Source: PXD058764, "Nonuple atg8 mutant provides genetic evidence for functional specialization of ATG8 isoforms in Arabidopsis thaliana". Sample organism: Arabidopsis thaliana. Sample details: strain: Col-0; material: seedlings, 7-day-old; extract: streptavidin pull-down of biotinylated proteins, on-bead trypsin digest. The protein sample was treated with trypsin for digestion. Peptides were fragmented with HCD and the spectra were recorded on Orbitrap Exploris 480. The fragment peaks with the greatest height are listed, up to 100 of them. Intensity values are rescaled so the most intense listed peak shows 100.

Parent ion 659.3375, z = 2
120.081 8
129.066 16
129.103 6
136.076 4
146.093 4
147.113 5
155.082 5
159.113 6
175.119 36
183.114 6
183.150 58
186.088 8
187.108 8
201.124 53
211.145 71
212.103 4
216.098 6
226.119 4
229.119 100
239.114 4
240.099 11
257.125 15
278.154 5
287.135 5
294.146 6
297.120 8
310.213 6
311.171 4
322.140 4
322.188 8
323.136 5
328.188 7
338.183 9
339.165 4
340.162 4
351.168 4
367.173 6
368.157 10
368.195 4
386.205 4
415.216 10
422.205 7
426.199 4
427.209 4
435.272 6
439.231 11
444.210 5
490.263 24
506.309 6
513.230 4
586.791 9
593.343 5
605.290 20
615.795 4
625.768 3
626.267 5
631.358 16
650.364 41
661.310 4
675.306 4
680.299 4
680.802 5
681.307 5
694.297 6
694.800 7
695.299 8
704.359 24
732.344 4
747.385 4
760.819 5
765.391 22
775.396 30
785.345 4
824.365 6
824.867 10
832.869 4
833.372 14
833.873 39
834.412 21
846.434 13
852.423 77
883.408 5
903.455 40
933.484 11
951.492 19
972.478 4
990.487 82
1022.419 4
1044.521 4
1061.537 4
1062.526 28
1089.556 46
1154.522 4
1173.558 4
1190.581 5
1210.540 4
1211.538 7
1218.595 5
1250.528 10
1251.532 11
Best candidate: VEVSGAAVDSLDR 0.99
Modifications: none
Elemental formula: C54H92N16O22
Error: +2.5 ppm
Explained intensity: 38%
Backbone bonds with an ion: 10 of 12
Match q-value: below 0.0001
Fragment matches: 229.119: b2, 990.487: y10, 201.124: a2, 1089.556: y11, 903.455: y9, 175.119: y1, 775.396: y7, 490.263: y4, 704.359: y6, 605.290: y5, 846.434: y8, 415.216: b4, 328.188: b3, 216.098: internal SGA, 1218.595: y12, 287.135: internal SGAA, 386.205: y3-NH3, 972.478: y10-H2O